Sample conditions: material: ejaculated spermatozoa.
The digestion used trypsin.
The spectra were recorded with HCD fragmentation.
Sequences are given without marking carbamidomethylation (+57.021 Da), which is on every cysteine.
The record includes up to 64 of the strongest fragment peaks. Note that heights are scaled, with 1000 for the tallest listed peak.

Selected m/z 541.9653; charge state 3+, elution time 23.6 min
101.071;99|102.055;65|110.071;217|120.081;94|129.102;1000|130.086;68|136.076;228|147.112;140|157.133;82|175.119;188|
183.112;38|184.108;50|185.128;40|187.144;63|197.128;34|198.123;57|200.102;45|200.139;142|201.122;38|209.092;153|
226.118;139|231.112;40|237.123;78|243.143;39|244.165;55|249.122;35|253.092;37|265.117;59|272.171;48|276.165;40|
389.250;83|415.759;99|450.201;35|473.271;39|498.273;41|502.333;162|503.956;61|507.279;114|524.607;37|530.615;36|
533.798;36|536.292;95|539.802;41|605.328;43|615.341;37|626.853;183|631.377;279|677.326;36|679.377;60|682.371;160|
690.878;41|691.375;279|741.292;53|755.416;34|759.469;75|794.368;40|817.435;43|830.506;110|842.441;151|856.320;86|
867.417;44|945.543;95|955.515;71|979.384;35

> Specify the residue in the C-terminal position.
Arginine, R.

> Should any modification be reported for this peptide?
Yes; deamidation on N7.

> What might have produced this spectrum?
NKEGLHN[Deamidated]AKEILTR
Chance of being right: 99%
Also possible: none

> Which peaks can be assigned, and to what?
102.055 (E immonium) | 110.071 (H immonium) | 175.119 (y1) | 226.118 (b2-NH3) | 243.143 (b2) | 276.165 (y2) | 389.250 (y3) | 415.759 (y7(2+)) | 473.271 (y8(2+)) | 502.333 (y4) | 536.292 (prec-NH3(3+)) | 626.853 (y11(2+)) | 631.377 (y5) | 682.371 (y12-H2O(2+)) | 691.375 (y12(2+)) | 755.416 (y13(2+)) | 759.469 (y6) | 794.368 (b7) | 830.506 (y7) | 945.543 (y8)

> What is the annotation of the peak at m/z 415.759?
m/z 415.759 represents y7(2+), namely the last 7 residues (AKEILTR), charge 2+.